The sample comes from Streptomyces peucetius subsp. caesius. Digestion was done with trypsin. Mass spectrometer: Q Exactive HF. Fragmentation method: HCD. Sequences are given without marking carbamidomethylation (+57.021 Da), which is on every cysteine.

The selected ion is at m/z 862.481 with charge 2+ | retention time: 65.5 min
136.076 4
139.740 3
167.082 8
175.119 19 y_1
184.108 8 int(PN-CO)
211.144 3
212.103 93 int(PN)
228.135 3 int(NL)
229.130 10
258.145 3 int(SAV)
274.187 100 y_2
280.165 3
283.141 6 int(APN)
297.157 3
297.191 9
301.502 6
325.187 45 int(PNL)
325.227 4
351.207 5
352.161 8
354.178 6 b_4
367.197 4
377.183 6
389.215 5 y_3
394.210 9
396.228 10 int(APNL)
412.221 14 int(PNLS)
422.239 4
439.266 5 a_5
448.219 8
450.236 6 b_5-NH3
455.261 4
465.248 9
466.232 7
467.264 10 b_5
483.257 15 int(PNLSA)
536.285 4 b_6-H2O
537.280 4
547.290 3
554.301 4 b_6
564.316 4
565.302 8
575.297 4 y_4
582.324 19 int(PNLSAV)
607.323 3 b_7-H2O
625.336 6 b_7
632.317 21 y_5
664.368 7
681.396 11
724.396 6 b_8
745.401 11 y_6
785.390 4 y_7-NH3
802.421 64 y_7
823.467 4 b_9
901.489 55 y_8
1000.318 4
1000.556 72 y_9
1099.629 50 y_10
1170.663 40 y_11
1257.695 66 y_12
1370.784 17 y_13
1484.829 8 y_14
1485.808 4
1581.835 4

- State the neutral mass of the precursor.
  A neutral mass of 1722.947 Da follows from (m/z − 1.00728) × 2.

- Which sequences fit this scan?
  AAPNLSAVVVGLGWDVR (almost certain, 99%)

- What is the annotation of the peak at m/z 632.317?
  The m/z 632.317 peak is y_5, meaning the last 5 residues (GWDVR), charge 1+.

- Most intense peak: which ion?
  What appears at m/z 274.187 is y_2, namely the last 2 residues (VR), charge 1+.

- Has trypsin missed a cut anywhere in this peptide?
  None present.